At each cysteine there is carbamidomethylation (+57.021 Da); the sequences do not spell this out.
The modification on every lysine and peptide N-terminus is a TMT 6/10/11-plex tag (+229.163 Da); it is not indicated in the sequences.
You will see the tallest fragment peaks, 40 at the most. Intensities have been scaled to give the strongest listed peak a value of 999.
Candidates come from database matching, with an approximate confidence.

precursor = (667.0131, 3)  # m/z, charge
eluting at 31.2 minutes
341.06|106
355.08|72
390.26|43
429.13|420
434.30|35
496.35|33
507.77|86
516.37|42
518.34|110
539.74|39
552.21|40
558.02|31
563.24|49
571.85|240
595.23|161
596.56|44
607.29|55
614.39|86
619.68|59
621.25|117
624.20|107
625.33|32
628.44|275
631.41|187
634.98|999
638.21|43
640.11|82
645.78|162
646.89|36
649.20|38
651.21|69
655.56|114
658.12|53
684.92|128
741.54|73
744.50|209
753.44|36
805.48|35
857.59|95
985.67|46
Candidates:
1. EHEQNM[Oxidation]QLLLQQSR (99%)
Modified residues: oxidation on M6
Formula: C80[13C]4H140N25[15N]O28S
Precursor error: +1.0 ppm
Share of listed intensity explained: 49%
Backbone bonds with an ion: 9 of 13
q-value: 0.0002
Protein: Kinesin-like protein KIF7 (KIF7, Q2M1P5)
Neutral mass: 1998.017 Da
Peak labels:
y3	390.26
y7++	429.13
b5++	434.30
b2	496.35
b6++	507.77
y4	518.34
b7++	571.85
b3-H2O	607.29
y5-NH3	614.39
y10++	624.20
b8++	628.44
y5	631.41
b9++	684.92
b10++	741.54
y6	744.50
b4	753.44
b11++	805.48
y7	857.59
y8	985.67

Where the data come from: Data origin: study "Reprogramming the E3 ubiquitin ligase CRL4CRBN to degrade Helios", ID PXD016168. Material from Homo sapiens was analysed. Sample details: run type: fraction series; strain: Jurkat; material: cells; health: T-cell acute lymphoblastic leukemia cell line; time: 4 hours; tmt channels: vehicle (DMSO) x3, ALV1 1 µM, ALV2 1 µM; fraction: 23. Digestion of the proteins employed trypsin. Instrument: Orbitrap Fusion Lumos; fragmentation: CID. The fragment scans are low resolution (about ±0.5 m/z).